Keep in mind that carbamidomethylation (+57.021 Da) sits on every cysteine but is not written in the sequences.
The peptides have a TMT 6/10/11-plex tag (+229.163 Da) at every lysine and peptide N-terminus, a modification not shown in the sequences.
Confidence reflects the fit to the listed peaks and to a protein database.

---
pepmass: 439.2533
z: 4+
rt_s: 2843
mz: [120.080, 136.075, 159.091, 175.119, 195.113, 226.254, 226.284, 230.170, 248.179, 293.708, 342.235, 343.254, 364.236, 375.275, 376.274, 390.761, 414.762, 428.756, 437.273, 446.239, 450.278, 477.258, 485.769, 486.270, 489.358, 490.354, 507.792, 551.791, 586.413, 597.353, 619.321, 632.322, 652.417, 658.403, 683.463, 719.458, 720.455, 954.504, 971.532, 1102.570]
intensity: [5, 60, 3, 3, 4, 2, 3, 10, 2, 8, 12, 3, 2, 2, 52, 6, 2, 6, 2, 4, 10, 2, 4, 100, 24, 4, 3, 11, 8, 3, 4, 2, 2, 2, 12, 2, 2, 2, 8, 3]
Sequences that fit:
#1 VRELEDMYLK, firm, 99%
Modified residues: only the fixed ones
Calculated mass: 1752.9850 Da
Mass error: -0.5 ppm
Intensity explained: 71%
From protein: Switch-associated protein 70 (SWAP70, Q9UH65)
Protein's organism: Homo sapiens
Observed mass: 1752.984 Da
Order taken from the database: V1-L4
Fragment ions: 136.075 = Y immonium; 230.170 = intact tag; 364.236 = b4²⁺; 376.274 = y1; 428.756 = b5²⁺; 486.270 = b6²⁺; 489.358 = y2; 551.791 = b7²⁺; 597.353 = b3-NH3; 652.417 = y3; 954.504 = b6-NH3; 971.532 = b6; 1102.570 = b7

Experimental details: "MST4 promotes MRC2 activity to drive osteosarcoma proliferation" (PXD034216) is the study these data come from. In terms of species, the sample is from Homo sapiens. The study examines how the kinase MST4 drives osteosarcoma cell proliferation. SaOS-2 osteosarcoma cells overexpressing MST4 were compared with empty-vector control cells (three dish replicates each) by TMT-labelled quantitative proteomics, with follow-up PRM validation and siRNA knockdown of candidate proteins. Experimental condition: strain: SaOS-2; material: osteosarcoma cells; tmt mix: MST4 overexpression and empty vector control, three replicates each. Digestion was done with trypsin. Precursors were fragmented using HCD; instrument: Orbitrap Fusion.